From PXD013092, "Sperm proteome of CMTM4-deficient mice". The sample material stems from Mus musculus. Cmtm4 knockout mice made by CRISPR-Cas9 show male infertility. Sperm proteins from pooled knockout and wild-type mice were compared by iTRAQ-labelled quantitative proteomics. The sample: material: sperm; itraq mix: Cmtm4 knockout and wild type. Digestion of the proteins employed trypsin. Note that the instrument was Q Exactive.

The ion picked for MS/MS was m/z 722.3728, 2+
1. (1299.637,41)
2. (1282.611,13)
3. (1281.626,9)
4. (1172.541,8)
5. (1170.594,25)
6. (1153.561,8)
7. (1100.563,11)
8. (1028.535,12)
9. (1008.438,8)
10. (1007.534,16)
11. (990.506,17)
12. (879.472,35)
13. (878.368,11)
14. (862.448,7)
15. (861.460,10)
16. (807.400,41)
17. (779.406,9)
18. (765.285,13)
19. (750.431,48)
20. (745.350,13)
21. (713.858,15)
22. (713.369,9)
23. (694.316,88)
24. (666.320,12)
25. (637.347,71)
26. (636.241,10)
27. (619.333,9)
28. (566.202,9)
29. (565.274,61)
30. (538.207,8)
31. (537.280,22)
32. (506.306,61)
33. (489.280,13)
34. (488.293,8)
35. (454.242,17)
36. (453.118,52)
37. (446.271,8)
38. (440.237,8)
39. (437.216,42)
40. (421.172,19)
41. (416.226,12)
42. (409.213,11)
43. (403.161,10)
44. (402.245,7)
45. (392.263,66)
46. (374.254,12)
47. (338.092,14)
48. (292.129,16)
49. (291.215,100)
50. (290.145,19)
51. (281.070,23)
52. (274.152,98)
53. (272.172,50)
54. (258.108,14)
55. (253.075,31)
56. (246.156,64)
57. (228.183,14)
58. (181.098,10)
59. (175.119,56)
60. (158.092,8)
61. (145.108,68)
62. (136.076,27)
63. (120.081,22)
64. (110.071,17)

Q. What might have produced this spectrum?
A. (itraq4)-EYQELMNTK(itraq4)
How sure: 99%

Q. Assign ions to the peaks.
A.
291.215,y1+
274.152,b1+
694.316,b4+
637.347,y4+
145.108,cleaved tag
392.263,y2+
246.156,a1+
565.274,b3+
506.306,y3+
750.431,y5+
437.216,b2+
807.400,b5+
879.472,y6+
136.076,imm Y
1170.594,y8+
537.280,a3+
421.172,int YQE
990.506,y7-NH3+
1007.534,y7+
292.129,int YQ
713.858,parent-NH3++
258.108,int QE
489.280,y3-NH3+
666.320,a4+
374.254,y2-H2O+
861.460,y6-H2O+
403.161,int YQE-H2O
619.333,y4-H2O+
779.406,a5+
713.369,parent-H2O++
1153.561,y8-NH3+
440.237,y6++
488.293,y3-H2O+
862.448,y6-NH3+

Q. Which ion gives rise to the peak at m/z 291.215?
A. The peak at m/z 291.215 comes from y1+, that is, the last residue (K), charge 1+.

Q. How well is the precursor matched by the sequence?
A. The error is -0.6 ppm, given a calculated m/z of 722.3732.